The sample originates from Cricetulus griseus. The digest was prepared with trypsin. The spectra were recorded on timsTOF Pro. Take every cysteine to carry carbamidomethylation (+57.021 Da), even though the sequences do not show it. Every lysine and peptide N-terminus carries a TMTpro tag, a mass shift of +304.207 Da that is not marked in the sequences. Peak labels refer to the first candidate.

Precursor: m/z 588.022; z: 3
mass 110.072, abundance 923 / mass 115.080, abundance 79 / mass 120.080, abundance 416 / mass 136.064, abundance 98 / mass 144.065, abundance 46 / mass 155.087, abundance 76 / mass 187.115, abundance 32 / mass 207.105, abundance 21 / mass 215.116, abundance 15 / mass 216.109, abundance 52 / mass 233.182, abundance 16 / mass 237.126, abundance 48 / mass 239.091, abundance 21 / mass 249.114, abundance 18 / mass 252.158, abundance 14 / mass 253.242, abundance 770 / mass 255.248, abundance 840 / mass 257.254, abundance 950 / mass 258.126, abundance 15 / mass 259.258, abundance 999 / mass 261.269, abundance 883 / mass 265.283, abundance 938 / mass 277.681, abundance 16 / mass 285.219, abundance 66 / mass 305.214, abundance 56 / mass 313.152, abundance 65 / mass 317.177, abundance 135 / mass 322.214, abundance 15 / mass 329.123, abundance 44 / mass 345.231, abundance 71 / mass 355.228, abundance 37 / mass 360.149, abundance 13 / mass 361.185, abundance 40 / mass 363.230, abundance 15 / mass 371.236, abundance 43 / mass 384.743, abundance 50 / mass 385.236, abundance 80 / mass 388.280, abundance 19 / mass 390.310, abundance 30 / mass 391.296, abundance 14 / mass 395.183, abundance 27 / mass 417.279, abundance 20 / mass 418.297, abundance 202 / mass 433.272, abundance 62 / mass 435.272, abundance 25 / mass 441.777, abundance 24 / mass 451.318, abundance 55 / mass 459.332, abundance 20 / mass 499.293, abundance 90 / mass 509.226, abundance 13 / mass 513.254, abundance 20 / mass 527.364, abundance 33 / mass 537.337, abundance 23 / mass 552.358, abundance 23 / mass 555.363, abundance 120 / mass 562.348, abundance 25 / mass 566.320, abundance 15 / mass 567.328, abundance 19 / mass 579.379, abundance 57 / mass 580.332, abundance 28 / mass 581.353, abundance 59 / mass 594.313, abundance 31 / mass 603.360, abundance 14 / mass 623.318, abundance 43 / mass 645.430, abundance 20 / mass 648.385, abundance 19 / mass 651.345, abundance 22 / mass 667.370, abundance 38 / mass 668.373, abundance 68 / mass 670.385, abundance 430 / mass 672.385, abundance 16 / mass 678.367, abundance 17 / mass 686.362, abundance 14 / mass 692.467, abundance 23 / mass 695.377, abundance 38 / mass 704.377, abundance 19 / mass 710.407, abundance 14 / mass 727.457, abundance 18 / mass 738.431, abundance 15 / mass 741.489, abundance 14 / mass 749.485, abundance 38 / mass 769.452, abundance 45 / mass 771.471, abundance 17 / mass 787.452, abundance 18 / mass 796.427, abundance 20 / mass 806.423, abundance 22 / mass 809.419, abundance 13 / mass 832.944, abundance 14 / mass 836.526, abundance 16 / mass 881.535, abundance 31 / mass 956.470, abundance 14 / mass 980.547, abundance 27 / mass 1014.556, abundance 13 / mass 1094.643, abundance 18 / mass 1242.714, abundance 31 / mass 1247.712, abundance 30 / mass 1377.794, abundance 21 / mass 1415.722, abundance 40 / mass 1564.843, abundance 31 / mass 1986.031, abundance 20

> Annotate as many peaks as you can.
| m/z | ion |
|---|---|
| 451.318 | y1 |
| 579.379 | y2 |
| 692.467 | y3 |
| 749.485 | y4 |
| 418.297 | b1 |
| 555.363 | b2 |
| 670.385 | b3 |
| 769.452 | b4 |
| 385.236 | b4++ |
| 441.777 | b5++ |
| 562.348 | y2-NH3 |
| 537.337 | b2-H2O |
| 390.310 | a1 |
| 527.364 | a2 |
| 881.535 | precursor++ |
| 110.072 | H immonium |
| 305.214 | intact tag |

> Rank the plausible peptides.
LHDVLMGLQK (confident)